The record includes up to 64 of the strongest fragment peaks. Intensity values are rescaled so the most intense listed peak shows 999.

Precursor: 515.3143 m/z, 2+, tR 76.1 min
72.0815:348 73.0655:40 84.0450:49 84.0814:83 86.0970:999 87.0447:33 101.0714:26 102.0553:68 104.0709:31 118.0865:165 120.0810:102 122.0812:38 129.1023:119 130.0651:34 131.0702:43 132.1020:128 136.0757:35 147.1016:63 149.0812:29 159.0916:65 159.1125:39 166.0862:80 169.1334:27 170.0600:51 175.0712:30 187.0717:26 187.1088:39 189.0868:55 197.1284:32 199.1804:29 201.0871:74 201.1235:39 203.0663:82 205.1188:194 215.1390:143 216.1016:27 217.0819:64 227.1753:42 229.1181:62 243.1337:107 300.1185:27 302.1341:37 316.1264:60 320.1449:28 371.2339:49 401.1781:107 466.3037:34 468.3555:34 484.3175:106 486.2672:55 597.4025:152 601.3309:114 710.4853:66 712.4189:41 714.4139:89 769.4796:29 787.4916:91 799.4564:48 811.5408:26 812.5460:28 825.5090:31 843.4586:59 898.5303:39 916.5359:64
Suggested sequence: IEKLLIDSV [high]
Formula: C47H84N10O15
Calculated mass: 1028.6118 Da
Share of listed intensity explained: 63%
Bond coverage: 8 of 8
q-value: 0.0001
Precursor neutral mass: 1028.614 Da
Stretches of unproven order: none
Annotated peaks: V immonium = 72.0815, E-H2O immonium = 84.0450, K-NH3 immonium = 84.0814, L/I immonium = 86.0970, E immonium = 102.0553, y1 = 118.0865, internal DS-CO = 175.0712, y2-H2O = 187.1088, internal LL-CO = 199.1804, internal ID-CO = 201.1235, internal DS = 203.0663, y2 = 205.1188, a2 = 215.1390, internal LL = 227.1753, internal ID = 229.1181, b2 = 243.1337, y3-H2O = 302.1341, y3 = 320.1449, b3 = 371.2339, b4-H2O = 466.3037, internal KLLI = 468.3555, b4 = 484.3175, b5 = 597.4025, b6 = 710.4853, y7-H2O = 769.4796, y7 = 787.4916, b7 = 825.5090, y8-H2O = 898.5303, y8 = 916.5359

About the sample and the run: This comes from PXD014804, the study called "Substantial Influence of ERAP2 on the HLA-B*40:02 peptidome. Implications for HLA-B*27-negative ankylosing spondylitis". Species: Homo sapiens. Recorded for this sample: strain: HMy2.C1R transfected with HLA-B*40:02; material: B lymphoblastoid cells; extract: HLA class I-bound peptides (W6/32 immunoaffinity, acid elution). Digestion protocol: none (no protease). Mass spectrometer Q Exactive, fragmentation HCD.